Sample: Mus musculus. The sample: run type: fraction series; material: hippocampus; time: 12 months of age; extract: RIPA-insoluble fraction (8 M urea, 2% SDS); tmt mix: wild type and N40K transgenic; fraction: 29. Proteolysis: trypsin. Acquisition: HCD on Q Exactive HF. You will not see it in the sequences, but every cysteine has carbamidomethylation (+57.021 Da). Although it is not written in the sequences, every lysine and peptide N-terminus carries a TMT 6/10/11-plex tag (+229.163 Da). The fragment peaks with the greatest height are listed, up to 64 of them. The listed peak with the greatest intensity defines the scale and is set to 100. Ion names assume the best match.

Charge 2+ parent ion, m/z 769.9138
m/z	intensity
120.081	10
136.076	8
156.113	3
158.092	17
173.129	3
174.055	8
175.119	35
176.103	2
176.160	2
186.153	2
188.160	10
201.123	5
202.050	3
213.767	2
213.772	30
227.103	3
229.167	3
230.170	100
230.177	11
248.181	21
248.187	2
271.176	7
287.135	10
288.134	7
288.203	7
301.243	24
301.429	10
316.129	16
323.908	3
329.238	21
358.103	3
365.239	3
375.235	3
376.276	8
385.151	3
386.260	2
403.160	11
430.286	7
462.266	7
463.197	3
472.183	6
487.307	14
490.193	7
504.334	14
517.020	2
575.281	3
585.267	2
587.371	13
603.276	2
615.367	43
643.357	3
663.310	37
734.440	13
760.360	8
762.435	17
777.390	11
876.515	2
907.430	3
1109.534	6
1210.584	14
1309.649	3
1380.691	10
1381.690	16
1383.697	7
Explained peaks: y1 at 175.119, y2 at 288.203, y3 at 375.235, y4 at 462.266, y6 at 777.390, y9 at 1109.534, y10 at 1210.584, b1 at 329.238, b2 at 430.286, b3 at 487.307, b4 at 615.367, b5 at 762.435, y1-NH3 at 158.092, y2-NH3 at 271.176, y5-NH3 at 663.310, y6-NH3 at 760.360, y7-NH3 at 907.430, a1 at 301.243, a4 at 587.371, a5 at 734.440, int. SL-CO at 173.129, int. SL at 201.123, int. TGQ at 287.135, int. PW[+31.9898]-CO at 288.134, int. PW[+31.9898] at 316.129, int. PW[+31.9898]S-H2O at 385.151, int. PW[+31.9898]S at 403.160, int. FPW[+31.9898] at 463.197, int. PW[+31.9898]SS at 490.193, int. PW[+31.9898]SSL at 603.276, immonium F at 120.081, cleaved tag at 230.170
Candidates:
* VTGQFPW[+31.9898]SSLR (90%)
Formula: C67[13C]4H108N17[15N]O20 | Explained intensity: 70% | Bond coverage: 9 of 10 | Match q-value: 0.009